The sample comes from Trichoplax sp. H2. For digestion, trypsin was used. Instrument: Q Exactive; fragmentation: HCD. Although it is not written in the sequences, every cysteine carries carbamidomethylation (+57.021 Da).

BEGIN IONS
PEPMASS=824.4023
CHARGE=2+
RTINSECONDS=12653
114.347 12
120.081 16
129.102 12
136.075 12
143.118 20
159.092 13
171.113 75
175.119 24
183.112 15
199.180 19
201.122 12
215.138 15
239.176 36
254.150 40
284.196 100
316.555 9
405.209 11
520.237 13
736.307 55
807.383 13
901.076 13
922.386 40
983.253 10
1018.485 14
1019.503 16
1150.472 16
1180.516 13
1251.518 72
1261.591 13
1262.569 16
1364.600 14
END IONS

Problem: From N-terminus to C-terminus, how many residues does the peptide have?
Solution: The peptide has 14 residues.

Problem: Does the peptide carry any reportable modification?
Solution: No.

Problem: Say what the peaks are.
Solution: 143.12 (a2) | 159.09 (Imm-W) | 171.11 (b2) | 175.12 (y1) | 215.14 (int(LT)) | 284.20 (b3) | 405.21 (y3) | 520.24 (y4) | 736.31 (y6) | 922.39 (y7) | 1150.47 (y9) | 1251.52 (y10) | 1364.60 (y11)

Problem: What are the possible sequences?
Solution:
  VALLTNNWTDDTER, 0.99

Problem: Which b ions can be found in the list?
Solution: b2 and b3.